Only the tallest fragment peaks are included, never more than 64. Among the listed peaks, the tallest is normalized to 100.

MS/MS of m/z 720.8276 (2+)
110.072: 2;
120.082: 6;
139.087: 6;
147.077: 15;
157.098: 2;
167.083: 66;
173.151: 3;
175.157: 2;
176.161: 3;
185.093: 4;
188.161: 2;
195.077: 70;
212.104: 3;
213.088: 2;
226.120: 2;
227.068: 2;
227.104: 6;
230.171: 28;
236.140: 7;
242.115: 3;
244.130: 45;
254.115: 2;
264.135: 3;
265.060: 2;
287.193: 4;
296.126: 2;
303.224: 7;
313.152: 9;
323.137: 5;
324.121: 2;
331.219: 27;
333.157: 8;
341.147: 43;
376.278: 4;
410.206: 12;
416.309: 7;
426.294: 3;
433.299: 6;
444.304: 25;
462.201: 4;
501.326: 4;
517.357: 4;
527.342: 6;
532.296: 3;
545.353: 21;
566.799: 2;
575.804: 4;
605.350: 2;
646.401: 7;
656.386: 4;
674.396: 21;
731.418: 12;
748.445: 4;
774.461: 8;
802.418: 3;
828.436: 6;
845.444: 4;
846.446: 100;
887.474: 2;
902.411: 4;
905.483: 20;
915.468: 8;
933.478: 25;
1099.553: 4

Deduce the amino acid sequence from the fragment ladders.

Since the precursor at m/z 720.8276 has charge 2+, its neutral mass is 1439.641 Da.

Starting from a proton (1.007), the b series reads from the N-terminus:
b1 331.219: +330.212 = T with the terminal +229.16
b2 444.304: +113.085 = L/I
b3 545.353: +101.049 = T
b4 674.396: +129.043 = E
b5 731.418: +57.022 = G
b6 846.446: +115.028 = D
b7 933.478: +87.032 = S
From: last b ion; to: whole peptide (MH+ - H2O); difference: 489.16 = a gap that this step does not resolve

Putting the steps together: (tmt)-TLTEGDS<489.16>. This is not a full sequence. I and L are not distinguished.

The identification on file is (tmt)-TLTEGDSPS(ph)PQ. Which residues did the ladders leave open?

- PS(ph)PQ: calculated 489.162, observed 489.16
Calculated mass 1439.638 Da; observed 1439.641 Da.

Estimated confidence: confident
Peaks accounted for:
147.077: y1
157.098: int. SP-CO
167.083: int. SP-H2O
185.093: int. SP
226.120: y2-H2O
227.104: y2-NH3
230.171: cleaved tag
244.130: y2
265.060: int. PS(ph)
303.224: a1
313.152: y3-H3PO4
331.219: b1
410.206: y4-H3PO4
416.309: a2
426.294: b2-H2O
444.304: b2
517.357: a3
527.342: b3-H2O
545.353: b3
646.401: a4
656.386: b4-H2O
674.396: b4
731.418: b5
828.436: b6-H2O
846.446: b6
905.483: a7
915.468: b7-H2O
933.478: b7
1099.553: b9-H3PO4